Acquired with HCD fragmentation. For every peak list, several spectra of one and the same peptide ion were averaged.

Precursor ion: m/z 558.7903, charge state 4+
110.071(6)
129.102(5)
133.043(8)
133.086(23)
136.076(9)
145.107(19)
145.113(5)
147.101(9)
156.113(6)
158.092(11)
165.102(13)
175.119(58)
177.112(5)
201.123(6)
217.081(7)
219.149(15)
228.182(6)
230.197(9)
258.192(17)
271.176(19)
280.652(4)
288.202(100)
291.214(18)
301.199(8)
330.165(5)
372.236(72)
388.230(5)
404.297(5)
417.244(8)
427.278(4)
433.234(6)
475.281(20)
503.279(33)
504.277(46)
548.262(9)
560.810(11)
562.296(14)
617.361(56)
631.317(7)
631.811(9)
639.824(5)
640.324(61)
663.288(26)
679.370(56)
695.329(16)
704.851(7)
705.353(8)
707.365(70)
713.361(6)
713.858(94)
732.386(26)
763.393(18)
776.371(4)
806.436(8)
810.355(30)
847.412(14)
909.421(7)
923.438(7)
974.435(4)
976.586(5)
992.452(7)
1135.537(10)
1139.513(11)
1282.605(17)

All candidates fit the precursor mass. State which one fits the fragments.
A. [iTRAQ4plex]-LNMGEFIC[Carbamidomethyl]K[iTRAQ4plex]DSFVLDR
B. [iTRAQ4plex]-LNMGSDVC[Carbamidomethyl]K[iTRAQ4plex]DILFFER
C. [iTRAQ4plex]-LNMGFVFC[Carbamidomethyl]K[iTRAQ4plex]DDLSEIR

Candidate C, [iTRAQ4plex]-LNMGFVFC[Carbamidomethyl]K[iTRAQ4plex]DDLSEIR.

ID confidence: 99%
Fragment assignments:
m/z 133.043: imm C(cam)
m/z 145.107: cleaved tag
m/z 158.092: y1-NH3
m/z 175.119: y1
m/z 201.123: internal-LS
m/z 217.081: internal-SE
m/z 230.197: a1
m/z 258.192: b1
m/z 271.176: y2-NH3
m/z 288.202: y2
m/z 330.165: internal-LSE
m/z 372.236: b2
m/z 388.230: internal-K[iTRAQ4plex]D
m/z 417.244: y3
m/z 433.234: internal-C[Carbamidomethyl]K[iTRAQ4plex]
m/z 475.281: a3
m/z 503.279: b3
m/z 504.277: y4
m/z 548.262: internal-C[Carbamidomethyl]K[iTRAQ4plex]D
m/z 617.361: y5
m/z 631.317: y9-H2O++
m/z 631.811: y9-NH3++
m/z 640.324: y9++
m/z 663.288: internal-C[Carbamidomethyl]K[iTRAQ4plex]DD
m/z 679.370: a5
m/z 695.329: internal-FC[Carbamidomethyl]K[iTRAQ4plex]D
m/z 704.851: y10-H2O++
m/z 705.353: y10-H2O++ M+1
m/z 707.365: b5
m/z 713.858: y10++
m/z 732.386: y6
m/z 763.393: y11++
m/z 806.436: b6
m/z 847.412: y7